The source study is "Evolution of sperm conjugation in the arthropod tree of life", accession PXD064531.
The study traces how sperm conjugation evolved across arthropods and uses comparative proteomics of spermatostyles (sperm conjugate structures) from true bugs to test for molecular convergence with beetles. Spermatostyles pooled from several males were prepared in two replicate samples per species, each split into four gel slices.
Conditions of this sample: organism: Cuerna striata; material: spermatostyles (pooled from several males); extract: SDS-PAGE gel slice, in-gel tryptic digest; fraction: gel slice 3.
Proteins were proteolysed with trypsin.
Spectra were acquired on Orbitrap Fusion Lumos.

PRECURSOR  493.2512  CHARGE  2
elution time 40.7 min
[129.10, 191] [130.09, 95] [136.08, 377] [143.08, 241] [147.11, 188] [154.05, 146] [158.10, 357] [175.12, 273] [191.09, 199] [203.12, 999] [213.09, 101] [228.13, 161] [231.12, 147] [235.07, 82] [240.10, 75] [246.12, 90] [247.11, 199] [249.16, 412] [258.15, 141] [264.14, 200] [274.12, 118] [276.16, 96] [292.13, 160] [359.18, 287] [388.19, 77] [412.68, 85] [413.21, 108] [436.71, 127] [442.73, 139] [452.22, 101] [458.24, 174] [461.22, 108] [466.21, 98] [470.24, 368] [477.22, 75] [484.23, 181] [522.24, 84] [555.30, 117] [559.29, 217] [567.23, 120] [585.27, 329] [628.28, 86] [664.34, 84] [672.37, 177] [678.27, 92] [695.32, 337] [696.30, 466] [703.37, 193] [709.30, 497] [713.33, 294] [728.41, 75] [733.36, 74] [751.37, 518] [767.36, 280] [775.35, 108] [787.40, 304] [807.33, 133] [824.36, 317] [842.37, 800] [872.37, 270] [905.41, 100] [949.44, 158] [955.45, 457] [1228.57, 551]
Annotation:
175.12 → y1 +R
458.24 → y4 +PEG
559.29 → y5 +T
672.37 → y6 +I
787.40 → y7 +D
442.73 → y8 2+ +P
Best hit: TPDITPEGR, 0.90
Elemental formula: C41H68N12O16
Share of listed intensity explained: 9%
Bond coverage: 6 of 8
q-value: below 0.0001
Neutral mass: 984.488 Da
Residues whose order the peaks leave open: P6-G8
Apparently also in the isolation window: MVQYIEQDGHEK [z=3] - y1 147.11, b2 231.12, y2 276.16, b3 359.18, y3 413.21, y4 470.24, y5 585.27, y6 713.33, y7 842.37, y8 955.45